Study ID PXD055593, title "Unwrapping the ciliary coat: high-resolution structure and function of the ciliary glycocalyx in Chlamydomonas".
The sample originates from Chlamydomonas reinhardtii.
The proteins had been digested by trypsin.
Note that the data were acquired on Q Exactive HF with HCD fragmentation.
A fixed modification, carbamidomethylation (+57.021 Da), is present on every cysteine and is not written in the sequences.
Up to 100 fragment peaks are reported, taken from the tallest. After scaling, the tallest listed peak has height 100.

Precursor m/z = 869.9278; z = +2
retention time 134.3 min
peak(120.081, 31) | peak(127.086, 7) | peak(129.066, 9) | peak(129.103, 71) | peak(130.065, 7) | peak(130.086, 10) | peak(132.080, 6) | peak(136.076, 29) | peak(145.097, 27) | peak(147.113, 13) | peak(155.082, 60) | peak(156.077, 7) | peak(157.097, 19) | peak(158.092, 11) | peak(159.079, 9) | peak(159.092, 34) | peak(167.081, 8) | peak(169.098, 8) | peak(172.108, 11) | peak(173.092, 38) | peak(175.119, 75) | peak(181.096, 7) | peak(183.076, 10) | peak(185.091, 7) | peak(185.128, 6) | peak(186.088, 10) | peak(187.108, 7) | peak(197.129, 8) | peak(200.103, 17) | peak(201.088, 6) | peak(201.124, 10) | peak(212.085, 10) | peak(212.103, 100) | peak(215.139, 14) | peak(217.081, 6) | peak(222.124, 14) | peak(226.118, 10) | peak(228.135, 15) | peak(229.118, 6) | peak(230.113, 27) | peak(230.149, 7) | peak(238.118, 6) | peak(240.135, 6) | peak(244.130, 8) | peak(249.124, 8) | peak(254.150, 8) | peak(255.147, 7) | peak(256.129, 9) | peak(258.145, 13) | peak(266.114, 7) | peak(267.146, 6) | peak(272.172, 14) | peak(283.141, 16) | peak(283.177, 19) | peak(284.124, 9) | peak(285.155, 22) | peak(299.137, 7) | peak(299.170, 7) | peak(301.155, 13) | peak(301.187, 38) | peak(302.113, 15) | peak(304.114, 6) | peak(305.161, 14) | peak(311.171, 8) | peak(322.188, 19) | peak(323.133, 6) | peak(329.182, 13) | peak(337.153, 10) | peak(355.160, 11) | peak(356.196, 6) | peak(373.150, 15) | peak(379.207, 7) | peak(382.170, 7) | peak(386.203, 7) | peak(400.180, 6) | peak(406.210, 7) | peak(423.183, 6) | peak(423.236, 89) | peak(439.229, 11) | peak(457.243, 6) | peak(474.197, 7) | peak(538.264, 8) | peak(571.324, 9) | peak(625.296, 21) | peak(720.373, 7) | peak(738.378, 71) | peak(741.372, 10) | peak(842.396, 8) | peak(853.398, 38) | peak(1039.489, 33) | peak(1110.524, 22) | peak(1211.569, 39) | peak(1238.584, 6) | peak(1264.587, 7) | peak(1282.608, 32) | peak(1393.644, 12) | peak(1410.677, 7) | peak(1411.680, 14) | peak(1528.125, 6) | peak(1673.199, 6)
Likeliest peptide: ATGVQATAWDISDTFR - high
Chemical formula: C76H115N21O26
Explained intensity: 73%
Protein match: Dynein axonemal intermediate chain 4 (BOP5, Q5XPS1)
Residues: 282-297
Species: Chlamydomonas reinhardtii
Residues whose order the peaks leave open: A1-T2
Interpreted peaks: y1+ at 175.12; y2+ at 322.19; y3+ at 423.24; y4+ at 538.26; y5+ at 625.30; y6+ at 738.38; y7+ at 853.40; y8+ at 1039.49; y9+ at 1110.52; y10+ at 1211.57; y11+ at 1282.61; y12+ at 1410.68; b2+ at 173.09; b3+ at 230.11; b4+ at 329.18; b5+ at 457.24; y1-NH3+ at 158.09; y2-NH3+ at 305.16; y3-NH3+ at 406.21; y6-H2O+ at 720.37; y11-H2O+ at 1264.59; y12-NH3+ at 1393.64; b2-H2O+ at 155.08; b3-H2O+ at 212.10; b4-H2O+ at 311.17; b5-H2O+ at 439.23; a2+ at 145.10; a4+ at 301.19; internal GV-CO at 129.10; internal GV at 157.10; internal TG at 159.08; internal QA-CO at 172.11; internal QA at 200.10; internal IS at 201.12; internal DT at 217.08; internal ATA-H2O at 226.12; internal VQ at 228.14; internal DI at 229.12; internal TGV-H2O at 240.14; internal ATA at 244.13; internal TF at 249.12; internal TGV at 258.15; internal GVQ at 285.16; internal VQA at 299.17; internal WD at 302.11; internal SDT at 304.11; internal GVQA at 356.20; internal AWD at 373.15; internal TGVQ at 386.20; internal TAWD at 474.20; imm. F at 120.08; imm. W at 159.09